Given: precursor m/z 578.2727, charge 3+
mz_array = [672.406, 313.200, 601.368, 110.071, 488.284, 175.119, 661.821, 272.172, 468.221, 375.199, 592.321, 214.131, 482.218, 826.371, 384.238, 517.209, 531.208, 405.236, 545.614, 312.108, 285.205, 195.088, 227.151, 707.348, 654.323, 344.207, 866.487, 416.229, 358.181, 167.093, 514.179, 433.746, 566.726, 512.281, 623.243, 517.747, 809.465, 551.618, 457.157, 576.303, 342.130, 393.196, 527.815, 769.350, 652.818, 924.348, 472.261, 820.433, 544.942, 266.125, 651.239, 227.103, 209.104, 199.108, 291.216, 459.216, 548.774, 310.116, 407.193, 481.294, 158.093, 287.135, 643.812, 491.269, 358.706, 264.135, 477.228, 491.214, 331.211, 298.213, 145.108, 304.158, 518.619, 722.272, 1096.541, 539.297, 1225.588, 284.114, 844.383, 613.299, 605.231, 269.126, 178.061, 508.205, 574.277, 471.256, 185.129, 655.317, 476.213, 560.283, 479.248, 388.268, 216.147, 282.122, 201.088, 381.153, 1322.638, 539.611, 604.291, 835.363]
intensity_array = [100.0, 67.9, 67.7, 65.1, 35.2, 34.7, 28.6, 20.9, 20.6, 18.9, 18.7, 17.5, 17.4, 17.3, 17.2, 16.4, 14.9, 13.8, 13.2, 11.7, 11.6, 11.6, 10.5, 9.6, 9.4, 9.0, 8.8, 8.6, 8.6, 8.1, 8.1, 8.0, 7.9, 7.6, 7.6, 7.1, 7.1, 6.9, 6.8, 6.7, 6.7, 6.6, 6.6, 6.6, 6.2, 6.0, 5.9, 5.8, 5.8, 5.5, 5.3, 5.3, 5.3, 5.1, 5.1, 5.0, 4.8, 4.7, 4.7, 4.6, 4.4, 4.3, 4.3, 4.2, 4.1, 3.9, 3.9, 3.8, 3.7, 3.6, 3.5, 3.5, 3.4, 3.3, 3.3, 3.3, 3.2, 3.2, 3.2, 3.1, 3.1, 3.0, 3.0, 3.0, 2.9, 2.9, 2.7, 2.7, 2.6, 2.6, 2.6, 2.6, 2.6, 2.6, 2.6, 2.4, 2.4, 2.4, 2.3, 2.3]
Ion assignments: y6 672.406, b2-H3PO4 313.200, y5 601.368, Imm-H 110.071, y4 488.284, y1 175.119, y12 2+ 661.821, y3 375.199, b8-H3PO4 2+ 482.218, b7-H3PO4 826.371, b8 2+ 531.208, y7 2+ 405.236, precursor-H3PO4 3+ 545.614, b1 312.108, internal GH 195.088, b5-H3PO4 654.323, y8 866.487, internal GH-CO 167.093, internal PEDDG 514.179, y8 2+ 433.746, b9 2+ 566.726, y7 809.465, internal PEDD 457.157, internal PED 342.130, b6-H3PO4 769.350, y12-H2O 2+ 652.818, b7 924.348, internal GHA 266.125, internal PEDDGH 651.239, internal PE 227.103, internal HA 209.104, internal PE-CO 199.108, y10 2+ 548.774, internal DGH 310.116, y1-NH3 158.093, y2-NH3 287.135, internal ALL 298.213, cleaved tag 145.108, y10 1096.541, b4-H3PO4 539.297, y11 1225.588, a1 284.114, y11 2+ 613.299, b10-H3PO4 2+ 574.277, y4-NH3 471.256, internal AL 185.129, internal AE 201.088, internal DGHA 381.153, y12 1322.638, y11-H2O 2+ 604.291
Candidates:
1. [iTRAQ4plex]-S[Phospho]VPEDDGHALLAER: firm
Mods: an iTRAQ 4-plex tag on the N-terminus and phosphorylation on S1
Chemical formula: C67[13C]3H114N20[15N]O28P
Theoretical neutral mass: 1731.7951 Da
Share of listed intensity explained: 68%
From protein: A-kinase anchor protein 12 (AKAP12, Q02952)
Protein positions: 1674-1687
Organism: Homo sapiens
Measured neutral mass: 1731.796 Da

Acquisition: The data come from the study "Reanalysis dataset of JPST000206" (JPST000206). Sample species: Homo sapiens. IMAC phosphopeptide enrichment, iTRAQ labelling (metastatic 116/117, parent 114/115), SCX fractionation, reversed-phase LC-MS/MS on LTQ Orbitrap Velos with HCD or CID fragmentation. Conditions of this sample: strain: HCT116; material: cells; extract: IMAC phosphopeptide enrichment; itraq mix: metastatic clone (116, 117) and non-metastatic parent clone (114, 115). The proteins underwent trypsin digestion. Tandem mass spectra were obtained on LTQ Orbitrap Velos.